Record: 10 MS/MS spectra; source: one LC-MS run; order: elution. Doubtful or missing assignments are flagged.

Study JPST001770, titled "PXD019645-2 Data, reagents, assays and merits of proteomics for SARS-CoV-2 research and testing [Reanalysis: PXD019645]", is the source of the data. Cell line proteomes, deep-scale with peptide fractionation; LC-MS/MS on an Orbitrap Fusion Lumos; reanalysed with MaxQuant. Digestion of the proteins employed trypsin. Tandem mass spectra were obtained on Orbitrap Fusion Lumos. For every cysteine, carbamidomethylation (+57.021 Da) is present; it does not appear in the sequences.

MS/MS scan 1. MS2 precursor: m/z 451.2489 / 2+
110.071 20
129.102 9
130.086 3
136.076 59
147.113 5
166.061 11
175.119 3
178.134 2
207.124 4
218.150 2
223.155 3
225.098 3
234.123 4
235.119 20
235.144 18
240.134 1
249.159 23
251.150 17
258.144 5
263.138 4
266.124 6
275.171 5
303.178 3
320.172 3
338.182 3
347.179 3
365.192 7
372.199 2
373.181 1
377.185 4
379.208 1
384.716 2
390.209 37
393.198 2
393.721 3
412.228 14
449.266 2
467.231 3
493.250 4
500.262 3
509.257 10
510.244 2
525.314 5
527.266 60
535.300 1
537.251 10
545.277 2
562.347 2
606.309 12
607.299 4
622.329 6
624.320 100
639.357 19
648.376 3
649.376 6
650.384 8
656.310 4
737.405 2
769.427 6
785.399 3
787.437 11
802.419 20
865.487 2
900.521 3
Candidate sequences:
1. VYNLHQK (confident)
Formula: C41H64N12O11; Intensity explained: 34%
Peak annotations: Y immonium = 136.076, y6+ = 802.419, H immonium = 110.071, y5+ = 639.357, a2+ = 235.144, y3+ = 412.228, y1-H2O+ = 129.102, internal NLH = 365.192, y5-NH3+ = 622.329, y4+ = 525.314, y2-NH3+ = 258.144, y1+ = 147.113, y2+ = 275.171, b3+ = 377.185, internal NLHQ = 493.250, b2+ = 263.138, y1-NH3+ = 130.086, y6-NH3+ = 785.399, y6-NH3++ = 393.198, internal LHQ = 379.208

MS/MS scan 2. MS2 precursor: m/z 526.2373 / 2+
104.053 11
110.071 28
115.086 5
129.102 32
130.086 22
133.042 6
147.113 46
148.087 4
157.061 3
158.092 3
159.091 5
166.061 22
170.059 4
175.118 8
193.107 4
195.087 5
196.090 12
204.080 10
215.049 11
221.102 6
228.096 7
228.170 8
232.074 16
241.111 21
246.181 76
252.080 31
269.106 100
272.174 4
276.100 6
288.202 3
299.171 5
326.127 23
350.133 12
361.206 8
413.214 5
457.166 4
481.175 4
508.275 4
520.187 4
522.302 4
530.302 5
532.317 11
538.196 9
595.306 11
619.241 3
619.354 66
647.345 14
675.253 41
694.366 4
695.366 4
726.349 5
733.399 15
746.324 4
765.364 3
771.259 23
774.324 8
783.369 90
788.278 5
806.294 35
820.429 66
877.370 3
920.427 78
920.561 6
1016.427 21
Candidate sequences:
1. MHGMSFDVK (confident)
Formula: C45H70N12O13S2; Intensity explained: 57%
Peak annotations: b2+ = 269.106, y7+ = 783.369, y8+ = 920.427, y2+ = 246.181, y1+ = 147.113, b7+ = 806.294, y1-H2O+ = 129.102, H immonium = 110.071, b3+ = 326.127, y1-NH3+ = 130.086, a2+ = 241.111, internal SFD = 350.133, M immonium = 104.053, y5+ = 595.306, y2-H2O+ = 228.170, y3+ = 361.206, internal GMS = 276.100, b7-H2O+ = 788.278, y6+ = 726.349, internal HG = 195.087, b4+ = 457.166, y4+ = 508.275, internal MSFD = 481.175, y7-H2O+ = 765.364

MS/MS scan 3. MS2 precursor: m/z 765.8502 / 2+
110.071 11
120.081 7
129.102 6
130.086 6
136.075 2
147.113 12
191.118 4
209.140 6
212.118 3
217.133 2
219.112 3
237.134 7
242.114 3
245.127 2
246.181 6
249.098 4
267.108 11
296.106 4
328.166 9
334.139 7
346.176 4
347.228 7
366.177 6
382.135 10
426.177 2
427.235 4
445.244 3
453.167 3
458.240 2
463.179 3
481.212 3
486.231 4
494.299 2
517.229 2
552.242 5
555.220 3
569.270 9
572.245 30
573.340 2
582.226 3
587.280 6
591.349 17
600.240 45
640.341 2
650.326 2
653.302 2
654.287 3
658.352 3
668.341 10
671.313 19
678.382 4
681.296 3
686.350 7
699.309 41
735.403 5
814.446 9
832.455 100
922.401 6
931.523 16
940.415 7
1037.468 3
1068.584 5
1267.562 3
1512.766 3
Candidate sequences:
1. CYTMQEVNSALSK (tentative)
Peak annotations: y1+ = 147.113, y3+ = 347.228, y1-H2O+ = 129.102, y1-NH3+ = 130.086, a2+ = 296.106, Y immonium = 136.075

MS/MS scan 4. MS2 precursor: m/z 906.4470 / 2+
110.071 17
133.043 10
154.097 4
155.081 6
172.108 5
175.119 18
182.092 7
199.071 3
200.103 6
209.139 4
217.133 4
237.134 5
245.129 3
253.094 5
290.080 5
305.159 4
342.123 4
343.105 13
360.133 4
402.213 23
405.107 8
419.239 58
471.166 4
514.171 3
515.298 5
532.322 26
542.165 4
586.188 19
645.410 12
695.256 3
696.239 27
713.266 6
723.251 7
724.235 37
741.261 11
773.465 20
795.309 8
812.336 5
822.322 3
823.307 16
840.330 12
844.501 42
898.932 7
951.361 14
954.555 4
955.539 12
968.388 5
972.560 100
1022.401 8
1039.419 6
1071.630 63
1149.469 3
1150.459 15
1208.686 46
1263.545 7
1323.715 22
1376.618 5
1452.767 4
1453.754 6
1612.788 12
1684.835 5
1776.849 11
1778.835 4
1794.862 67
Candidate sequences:
1. QACEDHVQAQILPFR (confident)
Formula: C78H122N24O24S; Intensity explained: 83%
Peak annotations: y8+ = 972.560, y9+ = 1071.630, y3+ = 419.239, y10+ = 1208.686, y7+ = 844.501, b6-NH3+ = 724.235, y4+ = 532.322, y3-NH3+ = 402.213, y11+ = 1323.715, y6+ = 773.465, b5-H2O+ = 586.188, y1+ = 175.119, H immonium = 110.071, b7-NH3+ = 823.307, b10-NH3+ = 1150.459, b8-NH3+ = 951.361, b3-NH3+ = 343.105, y8-NH3+ = 955.539, y5+ = 645.410, y13+ = 1612.788, b7+ = 840.330, b6+ = 741.261, C(cam) immonium = 133.043, b9-NH3+ = 1022.401, internal CED = 405.107, b2-H2O+ = 182.092, b11-NH3+ = 1263.545, b6-H2O+ = 723.251, b2+ = 200.103, b9+ = 1039.419, a6+ = 713.266, b8+ = 968.388, internal CE = 290.080, y4-NH3+ = 515.298, a2+ = 172.108, a7+ = 812.336, internal DH = 253.094, b12-NH3+ = 1376.618, internal HV = 237.134, b3+ = 360.133, internal HV-CO = 209.139, y12+ = 1452.767, y2-NH3+ = 305.159, b3-H2O+ = 342.123, internal CEDH = 542.165, internal PF-CO = 217.133, b4-H2O+ = 471.166, b7-H2O+ = 822.322, internal PF = 245.129, b10-H2O+ = 1149.469

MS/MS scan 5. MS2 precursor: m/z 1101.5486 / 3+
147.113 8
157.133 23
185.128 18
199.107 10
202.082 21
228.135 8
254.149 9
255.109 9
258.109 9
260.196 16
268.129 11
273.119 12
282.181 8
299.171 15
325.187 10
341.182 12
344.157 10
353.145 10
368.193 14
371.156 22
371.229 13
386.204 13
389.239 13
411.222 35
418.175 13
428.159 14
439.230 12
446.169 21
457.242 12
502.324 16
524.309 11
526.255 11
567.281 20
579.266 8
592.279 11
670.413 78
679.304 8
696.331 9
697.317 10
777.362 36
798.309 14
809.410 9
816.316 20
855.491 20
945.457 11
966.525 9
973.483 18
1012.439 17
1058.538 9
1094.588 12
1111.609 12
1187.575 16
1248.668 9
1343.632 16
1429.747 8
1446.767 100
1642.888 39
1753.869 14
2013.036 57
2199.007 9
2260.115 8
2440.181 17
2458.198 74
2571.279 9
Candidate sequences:
1. ALNSASTSLPTSCPGSEPVPTHQQGQPALELK (confident)
Formula: C140H228N40O50S; Intensity explained: 71%
Peak annotations: y13+ = 1446.767, y6+ = 670.413, y23+ = 2458.198, y19+ = 2013.036, y15+ = 1642.888, internal PALE = 411.222, a2+ = 157.133, internal PGSE = 371.156, internal PTSC = 446.169, internal NS = 202.082, internal PGSEPV = 567.281, y8+ = 855.491, b2+ = 185.128, y23-H2O+ = 2440.181, y2+ = 260.196, y4+ = 502.324, b3+ = 299.171, b4-H2O+ = 368.193, y3+ = 389.239, b4+ = 386.204, y3-H2O+ = 371.229, y10-NH3+ = 1094.588, b5-H2O+ = 439.230, internal NSA = 273.119, b5+ = 457.242, y10+ = 1111.609, internal PALEL = 524.309, internal PTHQQ = 592.279, internal PT = 199.107, y24+ = 2571.279, internal NSA-H2O = 255.109, y11+ = 1248.668, y9-NH3+ = 966.525, internal PAL = 282.181, y13-NH3+ = 1429.747, internal LN = 228.135, y21+ = 2260.115, y1+ = 147.113

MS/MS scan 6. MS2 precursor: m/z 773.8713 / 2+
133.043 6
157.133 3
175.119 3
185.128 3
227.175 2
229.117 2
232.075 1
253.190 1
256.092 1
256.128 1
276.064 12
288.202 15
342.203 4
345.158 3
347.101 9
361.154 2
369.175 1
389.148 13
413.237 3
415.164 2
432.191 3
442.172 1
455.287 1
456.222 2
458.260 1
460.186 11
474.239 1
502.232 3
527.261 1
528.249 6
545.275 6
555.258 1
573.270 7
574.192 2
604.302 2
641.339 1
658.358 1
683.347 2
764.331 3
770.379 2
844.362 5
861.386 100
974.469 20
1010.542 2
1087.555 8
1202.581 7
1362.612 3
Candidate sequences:
1. LACDLLPCNSDLR (confident)
Formula: C63H107N19O22S2; Intensity explained: 89%
Peak annotations: y7+ = 861.386, y8+ = 974.469, y2+ = 288.202, internal CDL = 389.148, internal CD = 276.064, b4+ = 460.186, internal ACD = 347.101, y9+ = 1087.555, y10+ = 1202.581, b5+ = 573.270, a5+ = 545.275, C(cam) immonium = 133.043, y7-NH3+ = 844.362, internal DLL = 342.203, internal CDLL = 502.232, y1+ = 175.119, a4+ = 432.191, y11+ = 1362.612, b3+ = 345.158, a2+ = 157.133, b2+ = 185.128, y6+ = 764.331, internal PCNSD = 574.192, internal LL = 227.175, y5+ = 604.302, internal DL = 229.117, b5-H2O+ = 555.258, internal AC = 232.075, b4-H2O+ = 442.172

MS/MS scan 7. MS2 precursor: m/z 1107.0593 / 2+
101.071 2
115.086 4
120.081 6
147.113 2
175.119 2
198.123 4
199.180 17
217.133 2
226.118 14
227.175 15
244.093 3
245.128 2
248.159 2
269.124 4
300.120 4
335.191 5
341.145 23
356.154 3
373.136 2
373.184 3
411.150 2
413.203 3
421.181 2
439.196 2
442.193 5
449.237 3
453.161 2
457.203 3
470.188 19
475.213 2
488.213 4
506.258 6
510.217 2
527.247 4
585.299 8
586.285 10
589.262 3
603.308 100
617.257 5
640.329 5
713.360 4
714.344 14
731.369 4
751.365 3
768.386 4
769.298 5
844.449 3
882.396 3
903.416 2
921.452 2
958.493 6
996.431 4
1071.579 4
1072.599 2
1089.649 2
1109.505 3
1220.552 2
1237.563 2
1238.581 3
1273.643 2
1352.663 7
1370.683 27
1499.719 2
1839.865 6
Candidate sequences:
1. IIFPQDEPSDLNLQPGNSTK (confident)
Formula: C97H153N25O34; Intensity explained: 83%
Peak annotations: y6+ = 603.308, y13+ = 1370.683, internal PQD = 341.145, internal PQDE = 470.188, a2+ = 199.180, b2+ = 227.175, y7-NH3+ = 714.344, internal PQ = 226.118, y6-NH3+ = 586.285, y6-H2O+ = 585.299, y9+ = 958.493, F immonium = 120.081, y17+ = 1839.865, y5+ = 506.258, internal PSDLNL = 640.329, y3+ = 335.191, y10+ = 1071.579, y7+ = 731.369, internal PSDLN = 527.247, internal PQ-CO = 198.123, internal PGN = 269.124, internal FPQD = 488.213, y7-H2O+ = 713.360, internal PSD = 300.120, y8+ = 844.449, internal PGNST = 457.203, internal PSDL = 413.203, internal QD = 244.093, internal FPQ = 373.184, y4+ = 449.237, b11-NH3+ = 1238.581, internal PGNS = 356.154, y14+ = 1499.719, Q immonium = 101.071, y2+ = 248.159, y12+ = 1273.643, internal FP-CO = 217.133, internal QDE = 373.136, y1+ = 147.113, internal FP = 245.128

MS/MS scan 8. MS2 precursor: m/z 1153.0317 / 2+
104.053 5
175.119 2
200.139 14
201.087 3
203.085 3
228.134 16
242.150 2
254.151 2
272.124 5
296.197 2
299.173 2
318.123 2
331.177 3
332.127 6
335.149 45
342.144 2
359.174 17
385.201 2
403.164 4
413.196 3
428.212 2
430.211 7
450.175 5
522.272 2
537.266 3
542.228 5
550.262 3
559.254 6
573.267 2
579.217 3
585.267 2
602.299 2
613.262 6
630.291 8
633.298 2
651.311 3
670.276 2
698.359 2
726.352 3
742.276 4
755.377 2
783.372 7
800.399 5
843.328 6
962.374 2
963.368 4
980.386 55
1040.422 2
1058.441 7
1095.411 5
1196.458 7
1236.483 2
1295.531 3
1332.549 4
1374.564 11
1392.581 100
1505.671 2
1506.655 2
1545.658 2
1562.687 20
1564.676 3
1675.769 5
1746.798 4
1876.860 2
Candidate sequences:
1. NLMAEALGIPVTDHTYEDCR (confident)
Formula: C97H153N27O34S2; Intensity explained: 89%
Peak annotations: y11+ = 1392.581, y7+ = 980.386, y2+ = 335.149, y13+ = 1562.687, b3+ = 359.174, b2+ = 228.134, a2+ = 200.139, y11-H2O+ = 1374.564, b6+ = 630.291, b4+ = 430.211, y9+ = 1196.458, b8-NH3+ = 783.372, b5+ = 559.254, y6+ = 843.328, internal MAE = 332.127, b6-NH3+ = 613.262, M immonium = 104.053, b8+ = 800.399, y14+ = 1675.769, y3+ = 450.175, internal AEA = 272.124, y8+ = 1095.411, b5-NH3+ = 542.228, y5+ = 742.276, internal MAEA = 403.164, y15+ = 1746.798, y7-NH3+ = 963.368, internal AE = 201.087, internal PVTDHT = 651.311, b7-NH3+ = 726.352, internal PVTDH = 550.262, y10+ = 1295.531, internal MA = 203.085, a3+ = 331.177, y4+ = 579.217, y12+ = 1505.671, y13-NH3+ = 1545.658, y1+ = 175.119, a6+ = 602.299, b3-NH3+ = 342.144, y7-H2O+ = 962.374, y2-NH3+ = 318.123, internal ALG = 242.150

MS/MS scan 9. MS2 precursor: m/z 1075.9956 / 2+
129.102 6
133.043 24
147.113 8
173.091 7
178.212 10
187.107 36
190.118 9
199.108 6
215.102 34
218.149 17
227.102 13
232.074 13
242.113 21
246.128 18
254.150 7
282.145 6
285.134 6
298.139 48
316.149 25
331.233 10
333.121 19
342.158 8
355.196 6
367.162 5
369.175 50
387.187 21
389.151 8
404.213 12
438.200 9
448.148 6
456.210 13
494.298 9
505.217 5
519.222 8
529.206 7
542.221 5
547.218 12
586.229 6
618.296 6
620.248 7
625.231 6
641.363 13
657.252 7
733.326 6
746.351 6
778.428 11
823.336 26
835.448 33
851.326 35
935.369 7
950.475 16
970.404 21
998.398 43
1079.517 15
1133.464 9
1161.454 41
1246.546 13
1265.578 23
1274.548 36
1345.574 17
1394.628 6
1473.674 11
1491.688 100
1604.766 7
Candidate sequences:
1. DVTACLPEWEDGHFYLAK (confident)
Formula: C98H139N23O30S; Intensity explained: 61%
Peak annotations: y12+ = 1491.688, b4-H2O+ = 369.175, b3-H2O+ = 298.139, a2+ = 187.107, b2+ = 215.102, y7+ = 835.448, b3+ = 316.149, C(cam) immonium = 133.043, y10+ = 1265.578, b4+ = 387.187, internal TAC = 333.121, y2+ = 218.149, y8+ = 950.475, y9+ = 1079.517, internal PE = 227.102, y5+ = 641.363, internal AC = 232.074, b5+ = 547.218, y6+ = 778.428, y12-H2O+ = 1473.674, y3+ = 331.233, y4+ = 494.298, y1+ = 147.113, internal GHF = 342.158, a5+ = 519.222, internal PEWED = 657.252, b5-H2O+ = 529.206, y13+ = 1604.766, internal TA = 173.091, y1-H2O+ = 129.102, y12++ = 746.351, internal PE-CO = 199.108, y11+ = 1394.628, internal HF = 285.134, internal GHFY = 505.217, internal PEWE = 542.221

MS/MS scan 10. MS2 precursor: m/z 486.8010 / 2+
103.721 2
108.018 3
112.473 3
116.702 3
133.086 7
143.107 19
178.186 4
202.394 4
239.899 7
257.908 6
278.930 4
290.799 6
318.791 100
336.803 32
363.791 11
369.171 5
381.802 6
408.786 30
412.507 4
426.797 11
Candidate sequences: unassigned